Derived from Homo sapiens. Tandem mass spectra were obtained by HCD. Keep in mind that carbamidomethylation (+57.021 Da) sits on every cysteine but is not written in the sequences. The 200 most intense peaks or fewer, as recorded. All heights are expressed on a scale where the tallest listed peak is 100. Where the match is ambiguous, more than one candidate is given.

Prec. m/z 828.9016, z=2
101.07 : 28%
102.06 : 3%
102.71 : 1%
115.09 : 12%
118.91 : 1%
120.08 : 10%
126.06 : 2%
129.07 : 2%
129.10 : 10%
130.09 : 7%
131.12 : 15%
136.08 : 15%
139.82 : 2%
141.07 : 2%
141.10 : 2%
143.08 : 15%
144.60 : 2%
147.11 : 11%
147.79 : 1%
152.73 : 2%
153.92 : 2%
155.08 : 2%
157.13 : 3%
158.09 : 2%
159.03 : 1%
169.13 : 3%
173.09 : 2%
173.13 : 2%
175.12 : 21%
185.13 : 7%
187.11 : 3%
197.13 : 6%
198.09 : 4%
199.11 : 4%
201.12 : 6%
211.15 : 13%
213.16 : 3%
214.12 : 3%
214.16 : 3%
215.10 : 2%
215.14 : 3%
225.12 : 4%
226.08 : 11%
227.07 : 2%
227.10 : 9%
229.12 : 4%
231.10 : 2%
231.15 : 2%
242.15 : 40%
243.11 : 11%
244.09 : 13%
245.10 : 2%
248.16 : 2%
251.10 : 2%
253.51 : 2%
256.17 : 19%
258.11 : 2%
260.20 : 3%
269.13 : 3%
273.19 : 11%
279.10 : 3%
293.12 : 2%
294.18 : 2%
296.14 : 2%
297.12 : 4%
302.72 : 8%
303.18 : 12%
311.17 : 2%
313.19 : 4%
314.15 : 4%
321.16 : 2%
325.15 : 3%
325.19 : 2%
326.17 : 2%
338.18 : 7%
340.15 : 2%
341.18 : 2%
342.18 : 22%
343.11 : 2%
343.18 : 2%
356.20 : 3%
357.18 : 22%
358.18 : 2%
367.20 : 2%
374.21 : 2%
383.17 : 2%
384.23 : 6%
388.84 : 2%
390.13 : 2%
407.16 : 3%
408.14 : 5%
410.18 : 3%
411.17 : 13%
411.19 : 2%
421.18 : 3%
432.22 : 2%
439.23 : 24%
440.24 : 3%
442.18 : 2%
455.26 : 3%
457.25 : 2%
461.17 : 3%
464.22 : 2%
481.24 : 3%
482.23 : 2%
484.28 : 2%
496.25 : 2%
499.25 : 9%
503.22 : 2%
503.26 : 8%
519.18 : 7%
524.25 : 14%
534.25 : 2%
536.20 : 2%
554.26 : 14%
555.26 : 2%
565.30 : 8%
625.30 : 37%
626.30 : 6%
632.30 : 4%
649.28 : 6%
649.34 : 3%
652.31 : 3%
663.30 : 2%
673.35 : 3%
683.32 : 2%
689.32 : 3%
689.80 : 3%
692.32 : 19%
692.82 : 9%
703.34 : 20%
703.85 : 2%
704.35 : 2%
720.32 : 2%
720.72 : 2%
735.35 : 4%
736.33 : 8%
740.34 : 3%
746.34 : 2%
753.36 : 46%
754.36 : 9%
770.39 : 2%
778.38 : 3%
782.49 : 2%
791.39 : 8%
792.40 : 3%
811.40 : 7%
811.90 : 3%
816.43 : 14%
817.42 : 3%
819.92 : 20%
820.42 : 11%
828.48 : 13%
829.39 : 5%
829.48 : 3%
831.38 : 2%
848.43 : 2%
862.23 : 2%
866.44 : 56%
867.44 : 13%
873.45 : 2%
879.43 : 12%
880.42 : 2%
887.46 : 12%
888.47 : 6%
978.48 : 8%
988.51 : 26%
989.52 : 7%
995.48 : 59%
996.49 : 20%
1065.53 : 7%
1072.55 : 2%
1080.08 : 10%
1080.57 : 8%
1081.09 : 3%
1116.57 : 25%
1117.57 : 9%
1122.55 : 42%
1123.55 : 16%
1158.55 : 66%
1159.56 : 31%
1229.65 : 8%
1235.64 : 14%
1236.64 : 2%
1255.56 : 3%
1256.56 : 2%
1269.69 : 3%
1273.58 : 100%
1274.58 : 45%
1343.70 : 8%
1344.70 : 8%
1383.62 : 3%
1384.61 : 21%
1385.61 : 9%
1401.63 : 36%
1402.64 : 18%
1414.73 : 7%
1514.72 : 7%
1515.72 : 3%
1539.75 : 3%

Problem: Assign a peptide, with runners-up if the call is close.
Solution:
* AALQDYELQADTYR [0.99]

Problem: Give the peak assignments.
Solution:
101.07,immonium Q
102.06,immonium E
115.09,a(2)
136.08,immonium Y
143.08,b(2)
157.13,AL-CO internal
158.09,y(1)-NH3
175.12,y(1)
185.13,AL internal
214.16,LQ-CO internal
242.15,LQ internal
244.09,QD internal
245.10,QD internal isotope
251.10,DY-CO internal
256.17,b(3)
279.10,DY internal
293.12,YE internal
313.19,ALQ internal
321.16,y(2)-NH3
338.18,y(2)
357.18,LQD internal
358.18,LQD internal isotope
367.20,b(4)-NH3
384.23,b(4)
390.13,DYE-H2O internal
407.16,QDY internal
408.14,DYE internal
439.23,y(3)
440.24,y(3) isotope
481.24,b(5)-H2O
482.23,b(5)-NH3
499.25,b(5)
534.25,YELQ internal
536.20,QDYE internal
554.26,y(4)
555.26,y(4) isotope
625.30,y(5)
626.30,y(5) isotope
692.32,y(11)-H2O++
692.82,y(11)-H2O++ isotope
735.35,y(6)-H2O
736.33,y(6)-NH3
753.36,y(6)
754.36,y(6) isotope
848.43,y(7)-H2O
866.44,y(7)
867.44,y(7) isotope
995.48,y(8)
996.49,y(8) isotope
1158.55,y(9)
1159.56,y(9) isotope
1255.56,y(10)-H2O
1256.56,y(10)-H2O isotope
1273.58,y(10)
1274.58,y(10) isotope
1383.62,y(11)-H2O
1384.61,y(11)-NH3
1385.61,y(11)-NH3 isotope
1401.63,y(11)
1402.64,y(11) isotope
1514.72,y(12)
1515.72,y(12) isotope

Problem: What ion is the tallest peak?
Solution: The identity of the m/z 1273.58 peak is y(10): the last 10 residues (DYELQADTYR), charge 1+.